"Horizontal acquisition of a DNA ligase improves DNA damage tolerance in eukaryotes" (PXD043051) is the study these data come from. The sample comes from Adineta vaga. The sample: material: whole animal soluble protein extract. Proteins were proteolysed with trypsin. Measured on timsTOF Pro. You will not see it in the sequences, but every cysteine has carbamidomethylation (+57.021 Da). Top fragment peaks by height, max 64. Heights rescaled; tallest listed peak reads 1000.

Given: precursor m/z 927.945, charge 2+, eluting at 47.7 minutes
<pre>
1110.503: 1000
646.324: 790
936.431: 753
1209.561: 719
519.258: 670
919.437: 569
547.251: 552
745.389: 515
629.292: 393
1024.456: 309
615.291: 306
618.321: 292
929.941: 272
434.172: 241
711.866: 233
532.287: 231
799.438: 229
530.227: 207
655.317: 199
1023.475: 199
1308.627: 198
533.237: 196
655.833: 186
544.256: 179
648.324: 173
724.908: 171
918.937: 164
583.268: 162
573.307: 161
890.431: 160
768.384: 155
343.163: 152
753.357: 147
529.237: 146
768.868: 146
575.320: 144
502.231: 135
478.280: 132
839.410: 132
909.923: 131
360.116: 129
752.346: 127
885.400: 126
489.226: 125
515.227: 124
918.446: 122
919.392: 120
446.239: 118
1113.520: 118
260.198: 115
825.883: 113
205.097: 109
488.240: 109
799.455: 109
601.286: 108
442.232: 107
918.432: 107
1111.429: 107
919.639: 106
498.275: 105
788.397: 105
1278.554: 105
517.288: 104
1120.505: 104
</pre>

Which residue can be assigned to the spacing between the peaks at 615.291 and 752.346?
The gap comes to 137.055. The residue that fits is histidine (H), residue mass 137.059.

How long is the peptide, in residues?
17 residues.

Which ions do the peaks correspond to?
615.291 (y5), 752.346 (y6), 936.431 (y8), 1023.475 (y9), 1110.503 (y10), 1209.561 (y11), 1308.627 (y12), 768.868 (y14(2+)), 825.883 (y15(2+)), 205.097 (b2), 434.172 (b4), 547.251 (b5), 646.324 (b6), 745.389 (b7), 919.437 (b9), 918.432 (y8-H2O), 919.392 (y8-NH3), 890.431 (y16-H2O(2+)), 529.237 (b5-H2O), 530.227 (b5-NH3), 629.292 (b6-NH3), 519.258 (a5), 618.321 (a6), 918.937 (precursor-H2O(2+)), 343.163 (internal-NDL), 442.232 (internal-NDLV)

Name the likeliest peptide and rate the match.
#1 GFNDLVVSSPSHGYGYR, almost certain